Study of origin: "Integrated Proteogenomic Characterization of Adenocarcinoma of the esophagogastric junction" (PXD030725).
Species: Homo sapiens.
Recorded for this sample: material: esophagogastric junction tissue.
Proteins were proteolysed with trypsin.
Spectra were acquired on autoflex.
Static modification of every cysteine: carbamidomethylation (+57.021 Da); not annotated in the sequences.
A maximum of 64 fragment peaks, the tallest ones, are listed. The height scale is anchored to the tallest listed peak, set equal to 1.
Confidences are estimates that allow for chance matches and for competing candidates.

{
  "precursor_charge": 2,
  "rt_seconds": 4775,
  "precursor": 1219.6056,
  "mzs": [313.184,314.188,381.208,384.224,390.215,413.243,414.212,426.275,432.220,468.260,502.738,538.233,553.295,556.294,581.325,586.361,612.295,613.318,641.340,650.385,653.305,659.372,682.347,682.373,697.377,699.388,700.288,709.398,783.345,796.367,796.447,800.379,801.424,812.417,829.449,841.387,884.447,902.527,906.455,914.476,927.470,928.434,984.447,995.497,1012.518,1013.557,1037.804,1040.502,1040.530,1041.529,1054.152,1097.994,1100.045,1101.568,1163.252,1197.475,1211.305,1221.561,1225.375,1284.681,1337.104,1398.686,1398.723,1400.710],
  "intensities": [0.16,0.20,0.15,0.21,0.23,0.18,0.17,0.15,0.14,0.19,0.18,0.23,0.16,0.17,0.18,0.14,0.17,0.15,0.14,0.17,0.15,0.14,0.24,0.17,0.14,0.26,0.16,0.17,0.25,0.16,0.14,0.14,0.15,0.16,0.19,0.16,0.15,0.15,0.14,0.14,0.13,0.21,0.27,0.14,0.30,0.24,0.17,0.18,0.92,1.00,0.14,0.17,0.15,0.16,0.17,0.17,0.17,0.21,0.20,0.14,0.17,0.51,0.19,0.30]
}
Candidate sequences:
  LQAAEAIDDIPFGITSNSDVFSK | moderate, 70%
  none of these | very weak, 30%
Neutral mass: 2437.197 Da
Peak assignments: {"1041.529": "b10 M+1", "1040.530": "b10", "1398.686": "y13", "984.447": "y9", "682.347": "y6", "384.224": "b4", "812.417": "b8", "313.184": "b3", "381.208": "y3", "697.377": "b7"}